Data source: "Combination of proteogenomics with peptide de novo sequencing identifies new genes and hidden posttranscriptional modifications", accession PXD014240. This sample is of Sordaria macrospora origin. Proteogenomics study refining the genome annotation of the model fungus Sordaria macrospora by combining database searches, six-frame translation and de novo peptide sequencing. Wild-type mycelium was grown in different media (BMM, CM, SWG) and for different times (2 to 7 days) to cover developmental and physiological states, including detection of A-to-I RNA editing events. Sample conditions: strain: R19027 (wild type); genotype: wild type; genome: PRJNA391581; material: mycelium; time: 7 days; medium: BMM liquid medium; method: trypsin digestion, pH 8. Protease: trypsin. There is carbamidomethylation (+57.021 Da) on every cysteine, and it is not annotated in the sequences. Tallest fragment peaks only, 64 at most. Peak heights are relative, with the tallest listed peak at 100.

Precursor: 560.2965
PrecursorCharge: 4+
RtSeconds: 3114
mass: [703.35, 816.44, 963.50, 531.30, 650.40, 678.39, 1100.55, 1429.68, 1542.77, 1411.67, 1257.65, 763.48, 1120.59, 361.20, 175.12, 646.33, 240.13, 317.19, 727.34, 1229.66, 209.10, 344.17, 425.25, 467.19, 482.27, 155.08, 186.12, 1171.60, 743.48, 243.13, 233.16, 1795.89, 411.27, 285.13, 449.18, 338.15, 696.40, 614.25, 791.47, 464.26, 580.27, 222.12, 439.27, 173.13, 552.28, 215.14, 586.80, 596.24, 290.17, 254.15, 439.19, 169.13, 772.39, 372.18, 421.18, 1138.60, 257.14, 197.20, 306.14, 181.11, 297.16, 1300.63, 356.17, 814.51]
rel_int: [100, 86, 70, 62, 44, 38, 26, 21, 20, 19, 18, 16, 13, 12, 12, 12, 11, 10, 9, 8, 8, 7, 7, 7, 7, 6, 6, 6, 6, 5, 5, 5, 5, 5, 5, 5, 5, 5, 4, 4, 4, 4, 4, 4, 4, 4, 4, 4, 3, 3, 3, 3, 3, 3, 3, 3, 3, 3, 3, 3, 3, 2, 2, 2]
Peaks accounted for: y1+ = 175.12, internal AH-CO = 181.11, internal KG = 186.12, internal AH = 209.10, internal IE-CO = 215.14, b2-H2O+ = 240.13, internal IE = 243.13, internal GPV = 254.15, internal HF-CO = 257.14, internal HF = 285.13, b6-H2O++ = 290.17, b3-H2O+ = 297.16, internal EAH = 338.15, y2-NH3+ = 344.17, internal AHF = 356.17, y2+ = 361.20, internal IEE = 372.18, b4-H2O+ = 425.25, internal EEAH = 467.19, b5-H2O+ = 482.27, y4+ = 531.30, y5+ = 646.33, b7-H2O+ = 678.39, b7+ = 696.40, y6+ = 703.35, b8-H2O+ = 791.47, y7+ = 816.44, y8+ = 963.50, y9+ = 1100.55, b11-H2O+ = 1120.59, b11+ = 1138.60, y10+ = 1171.60, b12-H2O+ = 1257.65, y11+ = 1300.63, y12-H2O+ = 1411.67, y12+ = 1429.68, y13+ = 1542.77, y16+ = 1795.89
Candidate sequences:
#1 EKGKGPVIEEAHFLGDGLWR (confidence 99%)
PTMs: none; Molecular formula: C102H156N28O29; Calculated mass: 2237.1593 Da; Matched intensity: 79%; Bonds covered: 13 of 19; Neutral mass: 2237.157 Da